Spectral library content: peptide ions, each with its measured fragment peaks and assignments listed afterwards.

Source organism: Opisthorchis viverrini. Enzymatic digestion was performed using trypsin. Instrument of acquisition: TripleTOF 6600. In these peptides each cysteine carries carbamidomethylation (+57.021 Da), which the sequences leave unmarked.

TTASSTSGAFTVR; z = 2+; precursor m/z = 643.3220
136.07  28
157.10  14
173.09  14
175.11  21 a2
203.11  43 b2
228.14  14
256.13  48 b3-H2O
265.10  14
305.13  14
401.21  14
403.19  14
412.19  14
495.23  20
600.32  20
607.99  21
608.33  53
612.29  28
634.31  23 precursor-H2O++
650.36  35 y6
702.35  14
709.33  14
715.33  20
716.35  14
737.41  35 y7
750.88  14
764.38  21
813.87  14
815.88  14
821.39  21 y8-NH3
838.45  37 y8
858.92  14
859.93  23
879.43  22
889.44  14
925.47  49 y9
932.44  14
949.46  14
975.53  12
1012.47  35 b11
1012.54  49
1013.51  35
1080.60  14
1083.47  14
1083.55  100 y11
1184.55  14 y12
1216.56  12
1249.65  44
Estimated confidence: high, 99%

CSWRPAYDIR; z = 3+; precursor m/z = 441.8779
117.06  13
118.07  13
133.05  20 a1
136.07  20 Y immonium
185.12  13
201.13  33
214.09  13
221.13  13
231.04  15
248.07  20 b2
288.20  68 y2
288.22  33
295.63  13 b4++
406.54  27
419.19  20
435.88  27 precursor-H2O+++
518.71  33 b8++
532.28  13
538.83  13
566.28  27 y4
569.79  13
623.30  27
624.29  55
635.29  20
681.34  13
682.38  20
721.33  20
734.39  36 y6
737.31  13
738.34  13
741.30  13 b6-NH3
743.43  40
749.31  13
789.35  13
865.47  20
1076.57  80 y8
1163.60  100 y9
Estimated confidence: fairly high, 95%

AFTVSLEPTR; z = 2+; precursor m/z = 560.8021
120.08  39 F immonium
129.10  39
191.12  55 a2
232.08  30
287.15  21
320.15  55 b3
373.21  45 y3
383.23  27
383.29  21
401.23  26 y7++
442.74  18 y8-H2O++
460.27  18
493.24  18
502.27  21 y4
530.28  28
543.28  37
551.80  73 precursor-H2O++
552.34  36
583.33  30
615.35  41 y5
629.34  27
702.35  87
702.37  100 y6
702.40  27
730.37  18 b7-H2O
737.40  18
797.36  21
801.44  73 y7
822.47  18
859.29  15
886.51  18
889.49  18
902.50  66 y8
933.52  15
963.59  15
998.38  26
1019.51  18
1103.54  26
1963.97  64
Estimated confidence: high, 99%